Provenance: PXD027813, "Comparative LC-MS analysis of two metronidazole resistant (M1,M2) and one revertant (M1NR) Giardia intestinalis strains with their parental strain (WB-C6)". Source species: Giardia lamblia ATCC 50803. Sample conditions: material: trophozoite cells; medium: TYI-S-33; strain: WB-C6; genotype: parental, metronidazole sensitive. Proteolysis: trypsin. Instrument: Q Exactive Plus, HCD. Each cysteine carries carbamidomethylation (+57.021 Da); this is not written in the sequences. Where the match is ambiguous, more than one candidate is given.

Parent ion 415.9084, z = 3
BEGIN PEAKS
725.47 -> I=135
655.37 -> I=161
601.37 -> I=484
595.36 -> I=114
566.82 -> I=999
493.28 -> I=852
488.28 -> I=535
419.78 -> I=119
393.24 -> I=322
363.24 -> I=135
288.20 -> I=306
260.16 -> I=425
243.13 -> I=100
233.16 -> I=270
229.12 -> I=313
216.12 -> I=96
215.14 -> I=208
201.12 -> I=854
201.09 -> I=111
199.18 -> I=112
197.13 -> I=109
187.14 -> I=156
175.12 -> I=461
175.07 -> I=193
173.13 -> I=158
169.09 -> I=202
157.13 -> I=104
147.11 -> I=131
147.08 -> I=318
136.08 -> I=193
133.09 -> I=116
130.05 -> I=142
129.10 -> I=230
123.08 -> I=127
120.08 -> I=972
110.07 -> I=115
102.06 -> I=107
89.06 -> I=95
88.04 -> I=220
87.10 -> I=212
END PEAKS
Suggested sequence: IFAEIPRPFR, probability 90%
Calculated mass: 1244.7030 Da | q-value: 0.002 | From protein: Uncharacterized protein (GL50803_009894, A8BQ40) | Residues: 692-701 | Neutral mass: 1244.703 Da | Order not fixed by the main ion series: A3-E4, I5-F9
Fragment ions: y1 = 175.12, y6²⁺ = 393.24, y8²⁺ = 493.28, y9²⁺ = 566.82, y5-NH3 = 655.37, a2 = 233.16, imm. E = 102.06, imm. F = 120.08